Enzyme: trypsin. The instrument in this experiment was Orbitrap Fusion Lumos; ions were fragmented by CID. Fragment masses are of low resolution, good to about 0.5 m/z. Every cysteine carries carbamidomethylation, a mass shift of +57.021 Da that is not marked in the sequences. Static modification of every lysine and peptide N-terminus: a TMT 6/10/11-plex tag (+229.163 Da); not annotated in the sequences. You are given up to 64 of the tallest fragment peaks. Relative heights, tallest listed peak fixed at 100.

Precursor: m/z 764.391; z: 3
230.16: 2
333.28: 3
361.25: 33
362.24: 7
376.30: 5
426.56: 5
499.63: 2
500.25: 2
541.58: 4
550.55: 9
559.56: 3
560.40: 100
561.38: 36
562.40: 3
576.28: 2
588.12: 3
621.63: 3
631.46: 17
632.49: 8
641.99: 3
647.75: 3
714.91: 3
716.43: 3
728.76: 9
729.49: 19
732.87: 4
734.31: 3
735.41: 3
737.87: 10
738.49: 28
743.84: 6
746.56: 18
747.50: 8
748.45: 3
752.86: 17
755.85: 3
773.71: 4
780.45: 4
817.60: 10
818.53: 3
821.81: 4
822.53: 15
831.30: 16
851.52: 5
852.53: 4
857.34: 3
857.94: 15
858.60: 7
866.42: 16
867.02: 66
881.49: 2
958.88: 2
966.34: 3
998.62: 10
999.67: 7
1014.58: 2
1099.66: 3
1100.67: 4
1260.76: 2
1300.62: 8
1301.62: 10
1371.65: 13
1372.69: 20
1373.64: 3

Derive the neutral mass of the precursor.
A neutral mass of 2290.151 Da follows from (m/z − 1.00728) × 3.

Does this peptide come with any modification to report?
None to report.

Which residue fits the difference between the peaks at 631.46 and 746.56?
The separation is 115.10, consistent with aspartate (D) at residue mass 115.03.

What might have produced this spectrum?
MPPPQAFTCNTADAPSK
Assignment confidence: confident

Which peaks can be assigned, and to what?
560.40 = y3, 561.38 = y3+i, 361.25 = b1, 729.49 = y5-NH3, 746.56 = y5, 631.46 = y4, 831.30 = b13²⁺, 866.42 = b14²⁺, 998.62 = b7, 817.60 = y6, 737.87 = b11²⁺, 550.55 = b8²⁺, 747.50 = y5+i, 632.49 = y4+i, 999.67 = b7+i, 362.24 = b1+i, 851.52 = b6, 376.30 = y1, 780.45 = b5, 818.53 = y6+i, 1099.66 = b8, 333.28 = a1, 1014.58 = y8-H2O